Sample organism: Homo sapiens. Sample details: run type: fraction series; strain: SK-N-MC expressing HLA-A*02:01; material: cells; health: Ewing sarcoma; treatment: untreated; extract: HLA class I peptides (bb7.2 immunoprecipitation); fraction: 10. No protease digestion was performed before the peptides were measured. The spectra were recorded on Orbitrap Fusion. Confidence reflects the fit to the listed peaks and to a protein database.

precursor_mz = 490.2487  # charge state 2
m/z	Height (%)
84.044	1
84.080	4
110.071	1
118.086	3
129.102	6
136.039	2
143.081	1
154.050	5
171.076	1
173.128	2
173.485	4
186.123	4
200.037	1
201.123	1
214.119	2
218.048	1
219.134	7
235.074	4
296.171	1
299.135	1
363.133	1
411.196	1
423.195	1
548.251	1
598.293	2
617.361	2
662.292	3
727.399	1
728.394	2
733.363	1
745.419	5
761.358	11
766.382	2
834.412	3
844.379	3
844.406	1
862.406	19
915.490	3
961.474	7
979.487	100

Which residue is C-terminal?
Valine, written V.

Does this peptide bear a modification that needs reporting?
Yes, the peptide has oxidation on M2.

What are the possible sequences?
SM(+15.99)QGKNVTV
Match probability: 99%
Not ruled out: n/a

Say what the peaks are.
parent at 979.487 | b8 at 862.406 | b7 at 761.358 | y2 at 219.134 | y7 at 745.419 | b2 at 235.074 | imm. K-NH3 at 84.080 | b6 at 662.292 | y1 at 118.086 | a8 at 834.412 | y7-NH3 at 728.394 | y6 at 617.361 | b6-CH4SO at 598.293 | b3-CH4SO at 299.135 | b2-CH4SO at 171.076 | a7 at 733.363 | b3 at 363.133 | y2-H2O at 201.123 | b5 at 548.251 | b8-NH3++ at 423.195 | imm. Q-NH3 at 84.044